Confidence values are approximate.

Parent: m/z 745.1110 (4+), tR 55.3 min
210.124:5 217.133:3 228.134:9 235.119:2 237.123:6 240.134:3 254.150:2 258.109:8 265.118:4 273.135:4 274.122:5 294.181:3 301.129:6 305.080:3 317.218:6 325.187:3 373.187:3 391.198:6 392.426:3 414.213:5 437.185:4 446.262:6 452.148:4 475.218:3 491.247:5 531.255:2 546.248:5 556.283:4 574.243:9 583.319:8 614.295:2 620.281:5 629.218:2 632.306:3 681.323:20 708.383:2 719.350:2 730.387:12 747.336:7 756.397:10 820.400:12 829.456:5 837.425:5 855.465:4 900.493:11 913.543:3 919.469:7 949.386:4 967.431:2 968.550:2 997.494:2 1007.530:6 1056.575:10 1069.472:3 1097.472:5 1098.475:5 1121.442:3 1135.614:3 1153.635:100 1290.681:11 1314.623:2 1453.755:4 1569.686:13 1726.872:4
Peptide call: QVYTGTDSDNGLC[Carbamidomethyl]LYHPGVAVFHEGLK (confidence 0.99)
Elemental formula: C132H197N35O42S; Mass error: +2.4 ppm; Taxon: Schistosoma mansoni; Observed mass: 2976.415 Da
Peak identities: y3 317.218, y4 446.262, y5 583.319, y6 730.387, y7 829.456, y8 900.493, y10 1056.575, y11 1153.635, y13 1453.755, y15 1726.872, b2 228.134, b3 391.198, y18-17^2+ 997.494, b2-18 210.124, b3-18 373.187, b4-17 475.218, b5-18 531.255, b6-18 632.306, b7-18 747.336, b9-18 949.386, b11-17 1121.442, internal HP 235.119, internal YT-28 237.123, internal PGV 254.150, internal YT 265.118, internal YH-28 273.135, internal LC[Carbamidomethyl] 274.122, internal YH 301.129, internal PGVA 325.187, internal LYH 414.213, internal C[Carbamidomethyl]LY 437.185, internal C[Carbamidomethyl]LYH 574.243

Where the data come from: Sample origin: Schistosoma mansoni. Sample details: material: esophageal fragment; time: adult, 45 days after mouse infection. Protease: trypsin.